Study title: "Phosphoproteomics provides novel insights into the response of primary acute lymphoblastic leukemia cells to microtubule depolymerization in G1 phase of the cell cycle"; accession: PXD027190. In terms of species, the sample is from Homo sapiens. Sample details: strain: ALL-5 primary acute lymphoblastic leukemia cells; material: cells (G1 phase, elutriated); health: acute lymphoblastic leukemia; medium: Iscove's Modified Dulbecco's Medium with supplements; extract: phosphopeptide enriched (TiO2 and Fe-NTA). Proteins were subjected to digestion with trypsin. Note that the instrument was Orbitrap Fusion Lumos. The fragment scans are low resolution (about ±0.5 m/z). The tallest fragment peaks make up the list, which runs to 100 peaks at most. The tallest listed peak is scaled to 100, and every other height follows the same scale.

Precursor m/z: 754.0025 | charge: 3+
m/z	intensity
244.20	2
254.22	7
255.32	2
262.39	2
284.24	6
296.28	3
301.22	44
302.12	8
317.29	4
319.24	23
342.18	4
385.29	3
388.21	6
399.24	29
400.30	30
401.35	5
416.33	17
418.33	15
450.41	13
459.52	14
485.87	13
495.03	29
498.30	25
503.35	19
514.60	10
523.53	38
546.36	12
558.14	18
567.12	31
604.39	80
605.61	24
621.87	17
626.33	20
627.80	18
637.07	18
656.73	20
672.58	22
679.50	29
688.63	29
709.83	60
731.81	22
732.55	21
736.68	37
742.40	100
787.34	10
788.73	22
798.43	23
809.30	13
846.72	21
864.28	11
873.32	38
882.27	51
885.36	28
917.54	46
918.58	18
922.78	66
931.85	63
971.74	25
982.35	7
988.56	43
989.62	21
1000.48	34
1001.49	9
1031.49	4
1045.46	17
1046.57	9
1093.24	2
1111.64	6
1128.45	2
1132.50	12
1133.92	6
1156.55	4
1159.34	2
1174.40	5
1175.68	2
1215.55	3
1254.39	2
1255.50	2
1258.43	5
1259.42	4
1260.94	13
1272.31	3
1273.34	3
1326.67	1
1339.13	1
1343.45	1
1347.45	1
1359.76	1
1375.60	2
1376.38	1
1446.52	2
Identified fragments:
y2 +S[Phospho]R: 342.18
y3 +G: 399.24
y4 +V: 498.30
y6 +GA: 626.33
y8 +GD: 798.43
y9 +S: 885.36
y10 +D: 1000.48
y11 +Q: 1128.45
y12 +S: 1215.55
y13++ +G: 637.07
y14++ +A: 672.58
y15++ +E: 736.68
b1 +[TMT6plex]-S: 317.29
b2 +V: 416.33
b3 +S: 503.35
b4 +T: 604.39
b7 +PSE: 917.54
b8 +A: 988.56
b8++: 495.03
b9 +G: 1045.46
b9++: 523.53
b10 +S: 1132.50
b10++: 567.12
b12++ +QD: 688.63
b16++: 846.72
b17++ +A: 882.27
b18++ +V: 931.85
y2-H3PO4: 244.20
y3-H3PO4: 301.22
y4-H3PO4: 400.30
y10-H2O: 982.35
y13-H2O++: 627.80
b11-H2O++: 621.87
b12-H2O++: 679.50
b13++ or y16-H3PO4++: 731.81
y19++ or b18-H2O++: 922.78
y4-H3PO4 M+1: 401.35
b7 M+1: 918.58
b8 M+1: 989.62
y10 M+1: 1001.49
b9 M+1: 1046.57
Proposed peptide: [TMT6plex]-SVSTPSEAGSQDSGDGAVGS[Phospho]R
Match probability: 0.99
Modifications: a TMT 6/10/11-plex tag on the N-terminus and phosphorylation on S20; Chemical formula: C83[13C]4H144N26[15N]O41P; Calculated mass: 2258.9855 Da; Precursor mass error: +0.1 ppm; Share of listed intensity explained: 64%; Bonds covered: 17 of 20; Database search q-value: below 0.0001; From protein: Cytoplasmic dynein 1 intermediate chain 2 (DYNC1I2, Q13409); Taxon: Homo sapiens; Order not fixed by the main ion series: P5-S6, G14-D15, S20-R21